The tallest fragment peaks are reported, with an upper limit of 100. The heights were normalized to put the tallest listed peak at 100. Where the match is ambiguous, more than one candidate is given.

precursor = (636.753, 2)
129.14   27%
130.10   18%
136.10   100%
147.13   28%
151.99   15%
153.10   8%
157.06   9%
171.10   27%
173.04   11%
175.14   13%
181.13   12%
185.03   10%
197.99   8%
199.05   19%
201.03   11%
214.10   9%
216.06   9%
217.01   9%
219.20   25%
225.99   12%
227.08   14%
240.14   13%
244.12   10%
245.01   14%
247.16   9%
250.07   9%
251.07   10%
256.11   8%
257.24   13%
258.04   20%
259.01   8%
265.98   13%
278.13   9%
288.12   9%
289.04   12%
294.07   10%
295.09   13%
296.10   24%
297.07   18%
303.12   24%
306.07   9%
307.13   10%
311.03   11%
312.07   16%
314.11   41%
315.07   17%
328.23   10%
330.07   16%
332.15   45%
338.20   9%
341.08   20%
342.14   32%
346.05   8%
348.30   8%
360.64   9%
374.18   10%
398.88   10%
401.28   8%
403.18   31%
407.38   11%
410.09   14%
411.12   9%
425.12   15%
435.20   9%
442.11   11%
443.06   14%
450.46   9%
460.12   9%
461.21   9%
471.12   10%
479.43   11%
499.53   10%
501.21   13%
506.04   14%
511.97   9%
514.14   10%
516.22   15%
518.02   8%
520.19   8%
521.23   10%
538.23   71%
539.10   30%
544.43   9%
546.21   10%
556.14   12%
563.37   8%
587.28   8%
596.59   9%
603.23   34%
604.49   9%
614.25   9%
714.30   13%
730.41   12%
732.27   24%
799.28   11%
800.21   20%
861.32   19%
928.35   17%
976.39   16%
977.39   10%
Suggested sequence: S(+79.97)EDEESLAGQK [confident, 99%]
PTMs: phosphorylation on S1
Chemical formula: C47H78N13O26P
Share of listed intensity explained: 19%
Bond coverage: 8 of 10
Protein: Microspherule protein 1 (Mcrs1, Q99L90)
Position in protein: 22-32
Protein's organism: Mus musculus
Precursor neutral mass: 1271.491 Da
Peak labels:
  147.13 y1
  332.15 y3
  403.18 y4
  516.22 y5
  603.23 y6
  732.27 y7
  861.32 y8
  976.39 y9
  199.05 b2-H3PO4
  443.06 b4-H3PO4
  314.11 b3-H3PO4 or y3-H2O
  977.39 y9 iso1

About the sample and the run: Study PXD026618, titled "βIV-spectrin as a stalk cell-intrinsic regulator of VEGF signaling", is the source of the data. Taxonomy: Mus musculus. The mass spectrometer used for acquisition was Orbitrap Fusion Lumos. Fragment tolerance: 0.5 m/z.